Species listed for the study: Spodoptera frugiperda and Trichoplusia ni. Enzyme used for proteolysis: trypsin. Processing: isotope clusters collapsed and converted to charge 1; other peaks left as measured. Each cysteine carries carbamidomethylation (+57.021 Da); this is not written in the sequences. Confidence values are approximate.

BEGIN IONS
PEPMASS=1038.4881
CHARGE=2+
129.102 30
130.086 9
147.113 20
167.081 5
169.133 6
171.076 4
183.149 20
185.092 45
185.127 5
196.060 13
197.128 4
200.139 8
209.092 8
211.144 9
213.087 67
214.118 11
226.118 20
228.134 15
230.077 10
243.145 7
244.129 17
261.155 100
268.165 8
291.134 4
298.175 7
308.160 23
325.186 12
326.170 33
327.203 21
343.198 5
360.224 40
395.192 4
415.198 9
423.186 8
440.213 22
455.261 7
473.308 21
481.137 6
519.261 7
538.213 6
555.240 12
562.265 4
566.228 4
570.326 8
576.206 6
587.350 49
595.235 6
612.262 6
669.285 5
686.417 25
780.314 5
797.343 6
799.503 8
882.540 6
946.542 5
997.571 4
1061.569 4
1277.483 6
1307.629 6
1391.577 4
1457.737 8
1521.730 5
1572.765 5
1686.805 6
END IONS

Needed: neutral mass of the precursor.
2074.962 Da, found by subtracting 1.00728 from the m/z and multiplying the difference by 2.

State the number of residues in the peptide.
18 residues in total.

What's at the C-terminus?
K = lysine.

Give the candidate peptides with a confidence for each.
1. DPINDGGQW[Dioxidation]DM[Oxidation]IVNLVNK (confidence 0.90)

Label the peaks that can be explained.
- 129.102: y1-18
- 130.086: y1-17
- 147.113: y1
- 183.149: internal PI-28
- 185.092: a2
- 200.139: internal IN-28
- 211.144: internal PI
- 213.087: b2
- 214.118: internal VN
- 228.134: internal IN
- 230.077: internal ND
- 243.145: y2-18
- 244.129: y2-17
- 261.155: y2
- 298.175: a3
- 308.160: b3-18
- 325.186: internal PIN
- 326.170: b3
- 327.203: internal IVN
- 343.198: y3-17
- 360.224: y3
- 423.186: b4-17
- 440.213: b4
- 473.308: y4
- 481.137: internal W[Dioxidation]DM[Oxidation]
- 538.213: b5-17
- 555.240: b5
- 570.326: y5-17
- 587.350: y5
- 595.235: b6-17
- 612.262: b6
- 669.285: b7
- 686.417: y6
- 780.314: b8-17
- 797.343: b8
- 799.503: y7
- 882.540: y8-64
- 946.542: y8
- 997.571: y9-64
- 1061.569: y9
- 1277.483: b11
- 1457.737: y13-64
- 1521.730: y13
- 1572.765: y14-64
- 1686.805: y15-64